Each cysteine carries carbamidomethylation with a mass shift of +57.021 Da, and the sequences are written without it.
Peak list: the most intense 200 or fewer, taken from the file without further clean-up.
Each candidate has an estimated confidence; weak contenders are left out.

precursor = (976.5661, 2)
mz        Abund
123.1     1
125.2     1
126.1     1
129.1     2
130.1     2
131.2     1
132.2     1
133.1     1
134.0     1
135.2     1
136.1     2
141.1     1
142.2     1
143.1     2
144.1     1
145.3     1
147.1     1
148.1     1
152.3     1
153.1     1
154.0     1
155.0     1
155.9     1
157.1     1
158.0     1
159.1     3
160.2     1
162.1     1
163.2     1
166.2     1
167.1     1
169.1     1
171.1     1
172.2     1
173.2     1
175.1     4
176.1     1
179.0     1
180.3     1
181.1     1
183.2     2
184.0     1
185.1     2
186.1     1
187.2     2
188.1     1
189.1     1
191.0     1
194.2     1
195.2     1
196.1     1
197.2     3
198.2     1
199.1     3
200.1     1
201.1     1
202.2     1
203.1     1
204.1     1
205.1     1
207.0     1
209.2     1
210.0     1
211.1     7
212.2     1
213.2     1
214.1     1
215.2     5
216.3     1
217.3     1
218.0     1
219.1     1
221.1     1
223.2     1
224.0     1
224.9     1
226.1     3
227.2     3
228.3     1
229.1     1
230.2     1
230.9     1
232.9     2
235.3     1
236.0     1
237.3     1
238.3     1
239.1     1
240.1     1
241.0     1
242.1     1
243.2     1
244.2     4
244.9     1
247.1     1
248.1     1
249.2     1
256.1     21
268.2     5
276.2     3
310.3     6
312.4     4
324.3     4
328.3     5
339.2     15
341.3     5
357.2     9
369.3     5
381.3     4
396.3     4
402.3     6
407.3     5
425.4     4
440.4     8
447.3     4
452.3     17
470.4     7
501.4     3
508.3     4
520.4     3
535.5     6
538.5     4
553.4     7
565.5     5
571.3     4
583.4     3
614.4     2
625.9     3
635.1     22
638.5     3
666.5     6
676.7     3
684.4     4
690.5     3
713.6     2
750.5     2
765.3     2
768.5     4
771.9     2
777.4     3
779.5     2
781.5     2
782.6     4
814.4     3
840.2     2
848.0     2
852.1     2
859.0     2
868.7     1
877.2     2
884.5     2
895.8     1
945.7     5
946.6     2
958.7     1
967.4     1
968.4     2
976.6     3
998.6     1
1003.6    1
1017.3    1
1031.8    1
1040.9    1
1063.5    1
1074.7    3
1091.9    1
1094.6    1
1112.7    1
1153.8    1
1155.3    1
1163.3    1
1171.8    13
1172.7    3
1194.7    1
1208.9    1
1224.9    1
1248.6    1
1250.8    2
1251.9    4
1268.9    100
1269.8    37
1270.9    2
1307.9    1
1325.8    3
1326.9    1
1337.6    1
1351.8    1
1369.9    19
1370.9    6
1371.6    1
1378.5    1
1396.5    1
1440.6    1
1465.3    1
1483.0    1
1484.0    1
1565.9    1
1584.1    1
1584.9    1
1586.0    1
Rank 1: AALLTLTPPEMTVLVGGLR
Confidence: 0.99
Calculated monoisotopic mass: 1951.1176 Da
Mass error: +0.0 ppm
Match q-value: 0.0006
Observed mass: 1951.118 Da
Residues the ladder does not order: A1-L3, T12-V13, G16-L18
Labelled peaks: 1268.9 y12, 1269.8 y12 iso1, 635.1 y12^2, 256.1 b3, 1369.9 y13, 452.3 b5-18, 1171.8 y11, 470.4 b5, 1370.9 y13 iso1, 666.5 b7-18, 402.3 y4, 369.3 b4, 328.3 y3-17, 565.5 b6-18, 945.7 y9, 341.3 a4, 175.1 y1, 1251.9 y12-17, 684.4 b7, 814.4 y8, 1074.7 y10, 1172.7 y11 iso1, 583.4 b6, 501.4 y5, 781.5 b8, 614.4 y6, 946.6 y9 iso1

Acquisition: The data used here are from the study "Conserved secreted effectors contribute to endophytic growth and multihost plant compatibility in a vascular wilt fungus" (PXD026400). The biological source of the sample is Fusarium oxysporum f. sp. lycopersici 4287. The study looks for fungal effectors (Early Root Compatibility effectors) that Fusarium oxysporum secretes during early growth on host and non-host plant roots. Secreted proteins were profiled by LC-MS/MS from apoplastic fluid of infected tomato roots or from fungal culture filtrate. Only one run, likely a culture filtrate sample, is included here. The sample: strain: 4287; extract: secreted proteins, 3 kDa cutoff concentrate, in-gel trypsin digest. Enzymatic digestion was performed using trypsin. Spectra from LTQ Orbitrap Elite. Expect fragment mass errors of up to 0.5 m/z.